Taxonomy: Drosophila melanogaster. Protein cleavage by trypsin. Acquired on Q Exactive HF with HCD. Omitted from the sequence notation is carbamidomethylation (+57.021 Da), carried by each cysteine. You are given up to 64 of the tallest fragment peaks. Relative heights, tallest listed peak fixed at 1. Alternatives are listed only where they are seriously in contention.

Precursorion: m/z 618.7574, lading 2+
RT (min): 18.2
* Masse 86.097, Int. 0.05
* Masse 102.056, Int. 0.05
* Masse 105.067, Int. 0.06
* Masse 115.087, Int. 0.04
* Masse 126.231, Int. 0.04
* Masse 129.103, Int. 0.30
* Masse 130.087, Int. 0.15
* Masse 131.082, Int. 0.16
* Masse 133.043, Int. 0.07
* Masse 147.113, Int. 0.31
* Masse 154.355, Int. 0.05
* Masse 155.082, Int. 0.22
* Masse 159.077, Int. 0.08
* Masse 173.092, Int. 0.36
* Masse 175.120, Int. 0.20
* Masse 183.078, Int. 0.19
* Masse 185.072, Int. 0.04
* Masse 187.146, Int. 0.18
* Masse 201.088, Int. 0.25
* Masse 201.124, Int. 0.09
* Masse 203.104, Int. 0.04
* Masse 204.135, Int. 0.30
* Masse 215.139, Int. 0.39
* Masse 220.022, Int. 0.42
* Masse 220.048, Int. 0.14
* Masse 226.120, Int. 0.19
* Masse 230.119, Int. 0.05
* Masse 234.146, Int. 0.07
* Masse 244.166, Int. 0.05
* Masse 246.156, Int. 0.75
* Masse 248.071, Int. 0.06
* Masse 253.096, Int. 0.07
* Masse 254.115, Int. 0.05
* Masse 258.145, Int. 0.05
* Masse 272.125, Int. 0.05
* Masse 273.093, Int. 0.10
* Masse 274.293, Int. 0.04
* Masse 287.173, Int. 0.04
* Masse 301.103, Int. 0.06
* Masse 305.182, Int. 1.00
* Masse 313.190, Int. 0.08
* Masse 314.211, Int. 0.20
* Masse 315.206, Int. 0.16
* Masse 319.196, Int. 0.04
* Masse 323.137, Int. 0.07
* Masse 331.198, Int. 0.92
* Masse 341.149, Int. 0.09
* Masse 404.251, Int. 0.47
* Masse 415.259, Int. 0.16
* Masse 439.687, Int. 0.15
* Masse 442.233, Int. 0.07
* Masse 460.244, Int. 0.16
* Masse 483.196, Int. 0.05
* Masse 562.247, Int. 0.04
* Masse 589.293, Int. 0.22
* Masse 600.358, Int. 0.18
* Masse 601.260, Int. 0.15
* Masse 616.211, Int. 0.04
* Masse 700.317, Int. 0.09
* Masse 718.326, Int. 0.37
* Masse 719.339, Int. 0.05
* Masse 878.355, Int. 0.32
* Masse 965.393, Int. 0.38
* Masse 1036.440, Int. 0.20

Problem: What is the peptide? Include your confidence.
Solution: EAASCEEEPSK (99%)

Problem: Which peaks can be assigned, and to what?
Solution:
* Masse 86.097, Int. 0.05 ?
* Masse 102.056, Int. 0.05 a1
* Masse 105.067, Int. 0.06 ?
* Masse 115.087, Int. 0.04 ?
* Masse 126.231, Int. 0.04 ?
* Masse 129.103, Int. 0.30 y1-H2O
* Masse 130.087, Int. 0.15 y1-NH3
* Masse 131.082, Int. 0.16 AS-CO internal
* Masse 133.043, Int. 0.07 imm C(cam)
* Masse 147.113, Int. 0.31 y1
* Masse 154.355, Int. 0.05 ?
* Masse 155.082, Int. 0.22 ?
* Masse 159.077, Int. 0.08 AS internal
* Masse 173.092, Int. 0.36 a2
* Masse 175.120, Int. 0.20 ?
* Masse 183.078, Int. 0.19 b2-H2O
* Masse 185.072, Int. 0.04 ?
* Masse 187.146, Int. 0.18 ?
* Masse 201.088, Int. 0.25 b2
* Masse 201.124, Int. 0.09 ?
* Masse 203.104, Int. 0.04 ?
* Masse 204.135, Int. 0.30 ?
* Masse 215.139, Int. 0.39 ?
* Masse 220.022, Int. 0.42 ?
* Masse 220.048, Int. 0.14 ?
* Masse 226.120, Int. 0.19 ?
* Masse 230.119, Int. 0.05 ?
* Masse 234.146, Int. 0.07 y2
* Masse 244.166, Int. 0.05 ?
* Masse 246.156, Int. 0.75 ?
* Masse 248.071, Int. 0.06 SC internal
* Masse 253.096, Int. 0.07 ?
* Masse 254.115, Int. 0.05 b3-H2O
* Masse 258.145, Int. 0.05 ?
* Masse 272.125, Int. 0.05 b3
* Masse 273.093, Int. 0.10 ?
* Masse 274.293, Int. 0.04 ?
* Masse 287.173, Int. 0.04 ?
* Masse 301.103, Int. 0.06 ?
* Masse 305.182, Int. 1.00 ?
* Masse 313.190, Int. 0.08 y3-H2O
* Masse 314.211, Int. 0.20 ?
* Masse 315.206, Int. 0.16 ?
* Masse 319.196, Int. 0.04 ?
* Masse 323.137, Int. 0.07 ?
* Masse 331.198, Int. 0.92 y3
* Masse 341.149, Int. 0.09 b4-H2O
* Masse 404.251, Int. 0.47 ?
* Masse 415.259, Int. 0.16 ?
* Masse 439.687, Int. 0.15 y7^2
* Masse 442.233, Int. 0.07 y4-H2O
* Masse 460.244, Int. 0.16 y4
* Masse 483.196, Int. 0.05 y8^2
* Masse 562.247, Int. 0.04 ?
* Masse 589.293, Int. 0.22 y5
* Masse 600.358, Int. 0.18 ?
* Masse 601.260, Int. 0.15 ?
* Masse 616.211, Int. 0.04 ?
* Masse 700.317, Int. 0.09 y6-H2O
* Masse 718.326, Int. 0.37 y6
* Masse 719.339, Int. 0.05 ?
* Masse 878.355, Int. 0.32 y7
* Masse 965.393, Int. 0.38 y8
* Masse 1036.440, Int. 0.20 y9